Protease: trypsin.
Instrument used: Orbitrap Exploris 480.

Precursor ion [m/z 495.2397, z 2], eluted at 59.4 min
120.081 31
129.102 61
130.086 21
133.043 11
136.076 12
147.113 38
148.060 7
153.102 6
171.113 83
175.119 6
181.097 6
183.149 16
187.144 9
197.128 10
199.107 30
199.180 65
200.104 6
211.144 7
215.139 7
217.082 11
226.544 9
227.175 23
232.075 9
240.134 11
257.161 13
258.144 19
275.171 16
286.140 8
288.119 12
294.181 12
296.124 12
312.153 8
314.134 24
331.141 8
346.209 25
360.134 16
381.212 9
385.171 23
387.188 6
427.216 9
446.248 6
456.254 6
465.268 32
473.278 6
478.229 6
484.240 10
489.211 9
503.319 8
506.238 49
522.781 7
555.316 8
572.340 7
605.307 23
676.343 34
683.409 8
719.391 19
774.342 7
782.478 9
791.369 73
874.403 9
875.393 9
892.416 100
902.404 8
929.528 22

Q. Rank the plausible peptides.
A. PTDAVC(+57.02)AQK 0.99

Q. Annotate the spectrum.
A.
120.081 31 unassigned
129.102 61 y1-H2O
130.086 21 y1-NH3
133.043 11 Imm-C(cam)
136.076 12 unassigned
147.113 38 y1
148.060 7 unassigned
153.102 6 unassigned
171.113 83 a2
175.119 6 unassigned
181.097 6 b2-H2O
183.149 16 unassigned
187.144 9 unassigned
197.128 10 unassigned
199.107 30 b2
199.180 65 unassigned
200.104 6 int. AQ
211.144 7 unassigned
215.139 7 unassigned
217.082 11 int. TD
226.544 9 unassigned
227.175 23 unassigned
232.075 9 int. C(+57.02)A
240.134 11 unassigned
257.161 13 y2-H2O
258.144 19 y2-NH3
275.171 16 y2
286.140 8 a3
288.119 12 int. TDA
294.181 12 unassigned
296.124 12 b3-H2O
312.153 8 unassigned
314.134 24 b3
331.141 8 int. AVC(+57.02)
346.209 25 y3
360.134 16 int. C(+57.02)AQ
381.212 9 unassigned
385.171 23 b4
387.188 6 y7-H2O 2+
427.216 9 unassigned
446.248 6 unassigned
456.254 6 unassigned
465.268 32 unassigned
473.278 6 unassigned
478.229 6 unassigned
484.240 10 b5
489.211 9 y4-NH3
503.319 8 unassigned
506.238 49 y4
522.781 7 unassigned
555.316 8 unassigned
572.340 7 unassigned
605.307 23 y5
676.343 34 y6
683.409 8 unassigned
719.391 19 unassigned
774.342 7 y7-NH3
782.478 9 unassigned
791.369 73 y7
874.403 9 y8-H2O
875.393 9 y8-NH3
892.416 100 y8
902.404 8 unassigned
929.528 22 unassigned